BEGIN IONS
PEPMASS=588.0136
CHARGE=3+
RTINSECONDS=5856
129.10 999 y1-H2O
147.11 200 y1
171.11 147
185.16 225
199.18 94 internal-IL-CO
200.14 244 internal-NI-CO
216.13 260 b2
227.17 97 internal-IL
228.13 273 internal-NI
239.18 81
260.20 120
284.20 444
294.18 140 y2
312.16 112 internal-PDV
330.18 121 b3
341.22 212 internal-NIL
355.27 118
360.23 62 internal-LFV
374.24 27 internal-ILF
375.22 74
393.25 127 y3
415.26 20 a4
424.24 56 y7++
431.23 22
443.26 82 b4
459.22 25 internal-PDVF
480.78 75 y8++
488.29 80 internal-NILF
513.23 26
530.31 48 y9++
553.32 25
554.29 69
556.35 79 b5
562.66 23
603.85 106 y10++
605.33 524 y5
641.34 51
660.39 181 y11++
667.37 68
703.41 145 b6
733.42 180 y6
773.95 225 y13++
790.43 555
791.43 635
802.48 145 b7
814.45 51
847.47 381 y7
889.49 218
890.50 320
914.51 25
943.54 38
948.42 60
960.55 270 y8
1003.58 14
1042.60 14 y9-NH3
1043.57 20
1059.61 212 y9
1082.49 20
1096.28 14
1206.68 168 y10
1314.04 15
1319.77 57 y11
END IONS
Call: SKNILFVINKPDVFK
Confidence: 0.99
Formula: C84H136N20O21 | Calculated mass: 1761.0189 Da | Mass error: +0.0 ppm | Share of listed intensity explained: 63% | Bond coverage: 12 of 14 | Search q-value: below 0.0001 | Protein match: Nascent polypeptide-associated complex subunit alpha (icd-2, Q86S66) | Protein's organism: Caenorhabditis elegans | Order not fixed by the main ion series: S1-K2, P11-D12
Probable second peptide in the scan: LGLVGGSTIDIK [z=2] - b2 171.11, y2 260.20, b3 284.20, y3 375.22, y8 790.43, y9 889.49

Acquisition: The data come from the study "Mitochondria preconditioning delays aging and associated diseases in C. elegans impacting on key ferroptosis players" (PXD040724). Species of origin: Caenorhabditis elegans. Sample conditions: material: whole worms; extract: tryptic digest of worm lysate. The digest was prepared with trypsin. Spectrometer: Q Exactive.